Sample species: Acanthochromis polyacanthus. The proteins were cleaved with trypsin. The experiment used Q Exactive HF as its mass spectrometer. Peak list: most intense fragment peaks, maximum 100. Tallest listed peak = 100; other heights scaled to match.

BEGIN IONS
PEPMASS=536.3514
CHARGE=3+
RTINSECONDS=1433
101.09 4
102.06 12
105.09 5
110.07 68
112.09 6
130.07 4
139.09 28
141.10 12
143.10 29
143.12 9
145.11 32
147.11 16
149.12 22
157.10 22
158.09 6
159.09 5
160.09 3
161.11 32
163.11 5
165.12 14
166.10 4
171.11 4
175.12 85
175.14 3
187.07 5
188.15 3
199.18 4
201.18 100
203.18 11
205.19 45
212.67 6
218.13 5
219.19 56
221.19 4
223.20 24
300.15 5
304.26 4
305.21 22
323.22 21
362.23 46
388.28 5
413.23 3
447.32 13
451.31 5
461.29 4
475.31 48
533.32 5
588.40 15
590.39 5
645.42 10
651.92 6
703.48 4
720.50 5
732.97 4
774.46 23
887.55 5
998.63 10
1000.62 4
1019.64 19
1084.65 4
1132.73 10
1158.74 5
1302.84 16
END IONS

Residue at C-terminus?
That is arginine (R).

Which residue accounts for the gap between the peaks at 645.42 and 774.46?
The peaks are 129.04 apart, matching glutamate (E) with residue mass 129.04.

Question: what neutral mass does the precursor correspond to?
A neutral mass of 1606.032 Da follows from (m/z − 1.00728) × 3.

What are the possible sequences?
(+304.21)-GIIGEIIK(+304.21)R
Confidence: 99%

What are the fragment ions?
102.06 -> Imm-E; 112.09 -> Imm-R-NH3; 158.09 -> y1-NH3; 175.12 -> y1; 300.15 -> int(IGE); 305.21 -> whole tag; 362.23 -> b1; 447.32 -> a2; 475.31 -> b2; 588.40 -> b3; 590.39 -> y2-NH3; 645.42 -> b4; 703.48 -> y3-NH3; 720.50 -> y3; 774.46 -> b5; 887.55 -> b6; 1000.62 -> b7; 1019.64 -> y6; 1132.73 -> y7

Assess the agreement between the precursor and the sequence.
Error -4.2 ppm vs. calculated m/z 536.3537.

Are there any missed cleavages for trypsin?
1 found, after K8.

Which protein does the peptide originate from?
Nucleoside diphosphate kinase (A0A3Q1GBI6), residues 20 to 28; it is shared, with other genes numbering 1.